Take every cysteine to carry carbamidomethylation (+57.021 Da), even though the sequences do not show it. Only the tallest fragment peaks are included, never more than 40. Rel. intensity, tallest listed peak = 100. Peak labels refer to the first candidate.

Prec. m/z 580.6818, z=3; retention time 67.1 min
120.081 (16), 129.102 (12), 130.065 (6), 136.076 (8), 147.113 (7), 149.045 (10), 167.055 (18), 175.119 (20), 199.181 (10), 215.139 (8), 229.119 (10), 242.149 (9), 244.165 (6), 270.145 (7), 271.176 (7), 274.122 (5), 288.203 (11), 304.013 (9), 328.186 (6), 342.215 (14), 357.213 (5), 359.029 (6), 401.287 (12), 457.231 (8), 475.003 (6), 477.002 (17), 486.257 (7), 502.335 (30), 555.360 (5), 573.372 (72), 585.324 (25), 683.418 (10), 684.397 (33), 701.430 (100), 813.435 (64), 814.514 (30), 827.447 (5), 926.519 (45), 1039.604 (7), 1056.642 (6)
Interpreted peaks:
mz,ion
175.119,y1
288.203,y2
401.287,y3
502.335,y4
573.372,y5
701.430,y6
814.514,y7
1056.642,y9
357.213,b3
486.257,b4
585.324,b5
684.397,b6
813.435,b7
926.519,b8
1039.604,b9
271.176,y2-NH3
555.360,y5-H2O
683.418,y6-H2O
342.215,y6-H2O^2+
215.139,internal TI
229.119,internal EV
242.149,internal IQ
328.186,internal VEV
457.231,internal EVEV
ID: KEVEVVEIIQATIIR [almost certain, 99%]
Formula: C78H138N20O24 | Theoretical neutral mass: 1739.0193 Da | Mass error: +2.5 ppm | Matched intensity: 79% | Bond coverage: 12 of 14 | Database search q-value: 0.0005 | Source protein: Major vault protein (MVP, Q14764) | Protein positions: 155-169 | Species: Homo sapiens | Measured neutral mass: 1739.024 Da

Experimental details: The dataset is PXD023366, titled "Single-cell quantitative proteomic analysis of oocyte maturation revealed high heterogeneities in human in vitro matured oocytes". Source species: Homo sapiens. Conditions of this sample: material: oocyte (single cell); time: metaphase II; treatment: in vitro maturation. The peptides result from digestion with trypsin. For these measurements the instrument was Q Exactive HF and fragmentation was done by HCD.